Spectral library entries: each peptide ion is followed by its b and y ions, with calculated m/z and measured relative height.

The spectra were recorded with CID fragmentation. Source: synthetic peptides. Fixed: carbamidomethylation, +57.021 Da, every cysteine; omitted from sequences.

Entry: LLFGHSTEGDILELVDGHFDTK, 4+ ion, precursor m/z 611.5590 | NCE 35
227.175,"7" [b2];
248.160,"4" [y2];
443.227,"1" [b8++];
516.261,"2" [y9++];
529.251,"3" [b10++];
568.324,"1" [b5];
580.783,"6" [y10++];
585.793,"5" [b11++];
637.325,"7" [y11++];
642.335,"2" [b12++];
671.657,"4" [y18+++];
690.664,"6" [y19+++];
693.867,"2" [y12++];
706.856,"3" [b13++];
739.687,"100" [y20+++];
763.398,"2" [b14++];
777.381,"9" [y21+++];
779.891,"4" [y14++];
844.412,"1" [y15++];
894.936,"1" [y16++];
1057.495,"2" [b10]

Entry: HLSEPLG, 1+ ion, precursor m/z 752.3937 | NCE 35
251.150,"40" [b2];
286.176,"28" [y3];
338.182,"6" [b3];
415.219,"4" [y4];
467.225,"100" [b4];
502.251,"6" [y5];
564.278,"3" [b5];
615.335,"4" [y6];
677.362,"28" [b6]

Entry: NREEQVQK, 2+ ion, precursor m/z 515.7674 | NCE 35
147.113,"16" [y1];
265.122,"9" [b4++];
271.151,"9" [b2];
275.171,"23" [y2];
316.174,"3" [y5++];
329.151,"13" [b5++];
374.240,"73" [y3];
378.685,"9" [b6++];
380.695,"12" [y6++];
400.194,"12" [b3];
442.715,"18" [b7++];
458.746,"5" [y7++];
502.298,"23" [y4];
529.237,"31" [b4];
631.341,"6" [y5];
657.295,"64" [b5];
756.363,"100" [b6];
760.384,"12" [y6];
884.422,"95" [b7];
916.485,"3" [y7]

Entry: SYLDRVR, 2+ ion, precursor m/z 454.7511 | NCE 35
175.119,"100" [y1];
251.103,"97" [b2];
273.161,"14" [y4++];
274.187,"52" [y2];
329.703,"52" [y5++];
364.187,"14" [b3];
367.695,"24" [b6++];
411.235,"41" [y6++];
430.288,"86" [y3];
479.214,"21" [b4];
545.315,"21" [y4];
635.315,"72" [b5];
658.399,"24" [y5];
734.383,"65" [b6]

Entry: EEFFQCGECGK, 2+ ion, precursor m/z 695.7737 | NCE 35
204.134,"3" [y2];
259.092,"6" [b2];
275.618,"6" [y5++];
364.165,"34" [y3];
406.161,"7" [b3];
419.663,"6" [y7++];
493.208,"46" [y4];
550.229,"57" [y5];
553.229,"11" [b4];
566.731,"99" [y9++];
631.252,"14" [y10++];
681.288,"10" [b5];
710.260,"100" [y6];
838.318,"82" [y7];
841.319,"9" [b6];
898.340,"2" [b7];
985.387,"39" [y8];
1027.383,"10" [b8];
1132.455,"27" [y9];
1187.413,"6" [b9];
1244.435,"3" [b10];
1261.498,"1" [y10]

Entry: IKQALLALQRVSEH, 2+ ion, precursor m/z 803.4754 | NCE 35
242.186,"3" [b2];
285.119,"7" [y2];
370.245,"7" [b3];
372.151,"18" [y3];
426.289,"7" [b8++];
441.282,"10" [b4];
470.254,"2" [y8++];
471.220,"12" [y4];
490.319,"4" [b9++];
526.796,"4" [y9++];
554.366,"24" [b5];
568.369,"7" [b10++];
583.338,"5" [y10++];
617.903,"15" [b11++];
618.857,"5" [y11++];
627.321,"33" [y5];
661.419,"6" [b12++];
667.450,"38" [b6];
682.886,"50" [y12++];
725.941,"35" [b13++];
738.487,"49" [b7];
746.933,"28" [y13++];
755.379,"42" [y6];
851.571,"29" [b8];
868.464,"72" [y7];
939.501,"100" [y8];
979.630,"21" [b9];
1052.585,"76" [y9];
1135.731,"26" [b10];
1165.669,"28" [y10];
1234.799,"54" [b11];
1236.706,"31" [y11];
1321.831,"25" [b12];
1364.765,"15" [y12];
1450.874,"87" [b13]

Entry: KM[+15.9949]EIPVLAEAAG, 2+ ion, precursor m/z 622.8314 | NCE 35
347.156,"2" [y4];
418.193,"3" [y5];
449.757,"3" [b8++];
514.278,"21" [b9++];
518.264,"33" [b4];
531.277,"4" [y6];
549.797,"71" [b10++];
585.315,"100" [b11++];
714.385,"5" [b6];
727.398,"22" [y8];
827.470,"9" [b7];
898.507,"6" [b8];
1027.549,"4" [b9];
1098.586,"2" [b10]

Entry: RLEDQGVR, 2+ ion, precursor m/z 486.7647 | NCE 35
175.119,"11" [y1];
257.635,"2" [b4++];
270.192,"3" [b2];
274.187,"1" [y2];
331.209,"4" [y3];
350.175,"1" [b6++];
399.235,"7" [b3];
408.714,"7" [y7++];
459.267,"91" [y4];
514.262,"100" [b4];
574.294,"7" [y5];
642.321,"2" [b5];
699.342,"8" [b6];
703.337,"6" [y6];
798.410,"15" [b7];
816.421,"9" [y7]

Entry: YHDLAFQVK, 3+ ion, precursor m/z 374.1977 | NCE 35
147.113,"2" [y1];
187.624,"1" [y3++];
246.181,"6" [y2];
261.158,"42" [y4++];
265.124,"3" [b4++];
296.676,"12" [y5++];
301.130,"38" [b2];
353.218,"2" [y6++];
416.156,"6" [b3];
438.206,"7" [b7++];
487.740,"12" [b8++];
521.308,"100" [y4];
529.241,"27" [b4];
592.345,"6" [y5];
600.278,"21" [b5]

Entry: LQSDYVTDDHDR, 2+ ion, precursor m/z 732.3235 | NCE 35
242.150,"17" [b2];
290.146,"5" [y2];
329.182,"6" [b3];
427.205,"23" [y3];
429.191,"1" [y7++];
444.209,"13" [b4];
510.723,"5" [y8++];
542.232,"28" [y4];
568.236,"3" [y9++];
607.272,"8" [b5];
611.752,"63" [y10++];
657.259,"27" [y5];
675.781,"13" [y11++];
706.341,"18" [b6];
758.306,"100" [y6];
807.388,"3" [b7];
857.375,"57" [y7];
922.415,"8" [b8];
1020.438,"48" [y8];
1037.442,"6" [b9];
1135.465,"19" [y9];
1174.501,"6" [b10];
1222.497,"96" [y10];
1289.528,"12" [b11]

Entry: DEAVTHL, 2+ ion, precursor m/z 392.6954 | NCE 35
132.102,"1" [y1];
245.077,"74" [b2];
269.161,"4" [y2];
270.661,"4" [y5++];
316.114,"34" [b3];
327.148,"4" [b6++];
335.182,"2" [y6++];
370.208,"46" [y3];
415.182,"20" [b4];
469.277,"51" [y4];
516.230,"2" [b5];
540.314,"100" [y5];
653.289,"4" [b6]

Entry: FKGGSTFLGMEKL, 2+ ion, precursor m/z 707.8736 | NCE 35
260.197,"5" [y2];
276.171,"12" [b2];
333.192,"2" [b3];
389.239,"3" [y3];
390.214,"3" [b4];
469.754,"5" [y8++];
477.246,"4" [b5];
513.270,"2" [y9++];
520.280,"4" [y4];
541.781,"4" [y10++];
570.292,"5" [y11++];
577.301,"33" [y5];
578.293,"13" [b6];
634.339,"17" [y12++];
642.326,"26" [b12++];
690.385,"45" [y6];
725.362,"8" [b7];
837.454,"9" [y7];
838.446,"29" [b8];
895.467,"5" [b9];
938.502,"8" [y8];
1025.534,"4" [y9];
1026.508,"21" [b10];
1082.555,"10" [y10];
1139.577,"100" [y11];
1155.550,"35" [b11]

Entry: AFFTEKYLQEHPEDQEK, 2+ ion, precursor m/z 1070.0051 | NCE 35
366.181,"1" [b3];
404.214,"10" [y3];
467.229,"2" [b4];
519.241,"14" [y4];
596.271,"5" [b5];
648.284,"7" [y5];
724.366,"4" [b6];
745.336,"100" [y6];
746.367,"21" [b12++];
772.373,"9" [y12++];
810.888,"2" [b13++];
836.894,"4" [y13++];
868.402,"9" [b14++];
882.395,"45" [y7];
887.430,"40" [b7];
932.431,"10" [b15++];
960.952,"18" [y15++];
996.952,"40" [b16++];
1000.514,"25" [b8];
1011.438,"22" [y8];
1034.487,"4" [y16++];
1128.572,"13" [b9];
1139.496,"15" [y9];
1252.580,"42" [y10];
1257.615,"28" [b10];
1394.674,"94" [b11];
1415.644,"51" [y11];
1491.727,"3" [b12];
1543.739,"13" [y12];
1620.769,"11" [b13];
1672.781,"3" [y13];
1735.796,"33" [b14];
1773.829,"3" [y14];
1863.855,"1" [b15]